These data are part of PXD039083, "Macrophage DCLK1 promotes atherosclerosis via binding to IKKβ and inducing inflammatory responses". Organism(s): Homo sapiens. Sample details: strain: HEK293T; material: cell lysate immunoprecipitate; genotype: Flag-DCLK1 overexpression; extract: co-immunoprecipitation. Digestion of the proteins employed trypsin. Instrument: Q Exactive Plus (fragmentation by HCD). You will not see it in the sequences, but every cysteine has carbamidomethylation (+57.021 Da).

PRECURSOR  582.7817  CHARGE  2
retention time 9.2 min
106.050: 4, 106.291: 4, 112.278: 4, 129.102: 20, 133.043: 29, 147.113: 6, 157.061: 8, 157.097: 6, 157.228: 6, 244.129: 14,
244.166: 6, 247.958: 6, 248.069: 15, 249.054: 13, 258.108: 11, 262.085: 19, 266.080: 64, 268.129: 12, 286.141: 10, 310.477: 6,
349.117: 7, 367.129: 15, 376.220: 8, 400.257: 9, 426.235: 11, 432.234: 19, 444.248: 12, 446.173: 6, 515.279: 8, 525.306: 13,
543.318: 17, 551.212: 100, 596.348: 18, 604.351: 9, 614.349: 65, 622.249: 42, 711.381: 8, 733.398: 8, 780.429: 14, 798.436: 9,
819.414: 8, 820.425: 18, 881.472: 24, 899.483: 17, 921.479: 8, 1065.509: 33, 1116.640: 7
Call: VDKTVAPSTCS - 0.99
Chemical formula: C47H81N13O19S; Calculated mass: 1163.5492 Da; Mass error: -0.3 ppm; Backbone bonds with an ion: 6 of 10; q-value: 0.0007; Neutral mass: 1163.549 Da; Cleavage: one end was not made by the enzyme; Stretches of unproven order: V1-T4, P7-S8
Ions assigned: 106.050 -> y1, 133.043 -> imm. C(cam), 244.129 -> internal-DK, 248.069 -> y2-H2O, 262.085 -> internal-TC, 266.080 -> y2, 268.129 -> internal-PST-H2O, 286.141 -> internal-PST, 349.117 -> y3-H2O, 367.129 -> y3, 400.257 -> internal-KTVA, 426.235 -> b4-H2O, 444.248 -> b4, 446.173 -> internal-PSTC, 525.306 -> b5-H2O, 543.318 -> b5, 551.212 -> y5, 596.348 -> b6-H2O, 614.349 -> b6, 622.249 -> y6, 780.429 -> b8-H2O, 798.436 -> b8, 881.472 -> b9-H2O, 899.483 -> b9